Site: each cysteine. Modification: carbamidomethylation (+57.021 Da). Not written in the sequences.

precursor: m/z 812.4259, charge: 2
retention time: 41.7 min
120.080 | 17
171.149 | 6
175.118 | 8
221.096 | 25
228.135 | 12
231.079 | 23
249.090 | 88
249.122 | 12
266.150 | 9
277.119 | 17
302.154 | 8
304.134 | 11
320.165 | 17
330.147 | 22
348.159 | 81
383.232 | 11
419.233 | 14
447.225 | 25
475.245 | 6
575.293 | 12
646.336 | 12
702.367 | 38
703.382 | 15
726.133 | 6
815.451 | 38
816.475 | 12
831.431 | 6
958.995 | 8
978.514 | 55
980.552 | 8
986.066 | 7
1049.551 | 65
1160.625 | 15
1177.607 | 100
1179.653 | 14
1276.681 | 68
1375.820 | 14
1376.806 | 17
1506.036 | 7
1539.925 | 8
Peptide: M[Oxidation]TVVQAYIGGIHYR
Estimated probability: 90%
Mods: oxidation on M1
Elemental formula: C73H114N20O20S
Precursor error: +8.2 ppm
Intensity explained: 73%
Cleavages seen: 9 of 13
Protein match: Plasma membrane calcium-transporting ATPase 4 (ATP2B4, P23634)
Location: 475-488
Marked peaks:
1177.607	y10
249.090	b2
348.159	b3
1276.681	y11
1049.551	y9
978.514	y8
815.451	y7
702.367	y6
221.096	a2
447.225	b4
231.079	b2-H2O
330.147	b3-H2O
320.165	a3
419.233	a4
228.135	internal VQ
175.118	y1
475.245	y3

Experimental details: Sample species: Homo sapiens. The proteins were cleaved with trypsin. The spectra were recorded with HCD fragmentation.